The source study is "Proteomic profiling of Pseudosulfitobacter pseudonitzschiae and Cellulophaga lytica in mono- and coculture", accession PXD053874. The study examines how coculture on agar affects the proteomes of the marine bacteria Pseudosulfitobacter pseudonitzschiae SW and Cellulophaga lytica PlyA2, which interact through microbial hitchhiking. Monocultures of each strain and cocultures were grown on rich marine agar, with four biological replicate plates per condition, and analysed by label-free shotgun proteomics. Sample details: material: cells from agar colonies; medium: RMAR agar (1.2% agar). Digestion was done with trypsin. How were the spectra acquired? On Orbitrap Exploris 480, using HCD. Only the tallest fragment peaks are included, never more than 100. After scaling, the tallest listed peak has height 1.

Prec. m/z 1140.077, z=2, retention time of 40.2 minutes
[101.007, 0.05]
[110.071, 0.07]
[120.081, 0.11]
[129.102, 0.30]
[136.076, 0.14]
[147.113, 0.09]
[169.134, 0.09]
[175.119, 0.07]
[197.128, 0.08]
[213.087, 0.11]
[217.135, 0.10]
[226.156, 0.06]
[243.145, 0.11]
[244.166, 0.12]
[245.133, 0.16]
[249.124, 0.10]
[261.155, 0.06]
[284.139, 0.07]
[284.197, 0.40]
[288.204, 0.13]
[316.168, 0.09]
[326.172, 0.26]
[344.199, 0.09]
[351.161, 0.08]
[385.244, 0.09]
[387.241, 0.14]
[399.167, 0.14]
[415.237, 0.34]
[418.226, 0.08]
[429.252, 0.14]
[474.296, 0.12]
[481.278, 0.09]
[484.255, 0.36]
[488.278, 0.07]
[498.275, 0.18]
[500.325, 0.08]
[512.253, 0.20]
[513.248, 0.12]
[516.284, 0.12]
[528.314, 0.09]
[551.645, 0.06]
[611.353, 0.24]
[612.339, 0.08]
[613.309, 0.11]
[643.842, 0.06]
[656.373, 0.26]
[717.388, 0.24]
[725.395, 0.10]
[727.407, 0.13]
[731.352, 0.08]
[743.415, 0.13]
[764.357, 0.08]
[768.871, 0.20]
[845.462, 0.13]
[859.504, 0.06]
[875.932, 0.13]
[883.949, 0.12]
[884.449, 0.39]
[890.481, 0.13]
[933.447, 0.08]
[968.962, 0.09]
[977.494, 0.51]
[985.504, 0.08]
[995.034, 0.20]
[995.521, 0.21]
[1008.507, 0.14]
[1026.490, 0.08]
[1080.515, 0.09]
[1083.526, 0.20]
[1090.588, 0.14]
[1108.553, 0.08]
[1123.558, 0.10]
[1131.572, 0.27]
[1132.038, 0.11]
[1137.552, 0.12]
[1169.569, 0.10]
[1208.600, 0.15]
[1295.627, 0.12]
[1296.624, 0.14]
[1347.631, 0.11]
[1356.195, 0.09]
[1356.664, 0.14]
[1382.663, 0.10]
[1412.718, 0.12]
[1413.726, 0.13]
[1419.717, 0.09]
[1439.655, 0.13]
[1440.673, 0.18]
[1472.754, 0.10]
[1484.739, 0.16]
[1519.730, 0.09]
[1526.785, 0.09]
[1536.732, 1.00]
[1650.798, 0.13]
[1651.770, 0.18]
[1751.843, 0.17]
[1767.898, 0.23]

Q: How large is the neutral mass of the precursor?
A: M = (m/z − 1.00728) × 2 = 2278.139 Da.

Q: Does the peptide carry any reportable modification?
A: No reportable modification.

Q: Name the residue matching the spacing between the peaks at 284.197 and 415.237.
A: Measured gap 131.040 versus residue mass 131.040: a match to methionine (M).

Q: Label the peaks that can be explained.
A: y1-H2O = 129.102; imm Y = 136.076; y1 = 147.113; b3 = 284.197; int. AIM = 316.168; a4 = 387.241; b4 = 415.237; int. AIML = 429.252; y4 = 474.296; a5 = 500.325; b5 = 528.314; b6-H2O = 611.353; y6 = 717.388; b7-H2O = 725.395; b7 = 743.415; y14 2+ = 768.871; y7 = 845.462; y8 = 1008.507; p-NH3 2+ = 1131.572; y9 = 1137.552; y10 = 1208.600; y11 = 1295.627; y11 isotope = 1296.624; y12 = 1382.663; y13 = 1439.655; y14-NH3 = 1519.730; y14 = 1536.732; y15 = 1650.798; y16 = 1751.843

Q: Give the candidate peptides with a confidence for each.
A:
#1 VAIMLTNPGSSAEYQGWDLVK: 0.99

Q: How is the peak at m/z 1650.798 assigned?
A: The peak at m/z 1650.798 comes from y15, that is, the last 15 residues (NPGSSAEYQGWDLVK), charge 1+.

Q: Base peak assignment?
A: You are looking at y14 at m/z 1536.732, which corresponds to the last 14 residues (PGSSAEYQGWDLVK), charge 1+.

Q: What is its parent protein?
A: Iron-containing alcohol dehydrogenase (Celly_2580, F0RIQ3, Cellulophaga lytica), residues 110 to 130.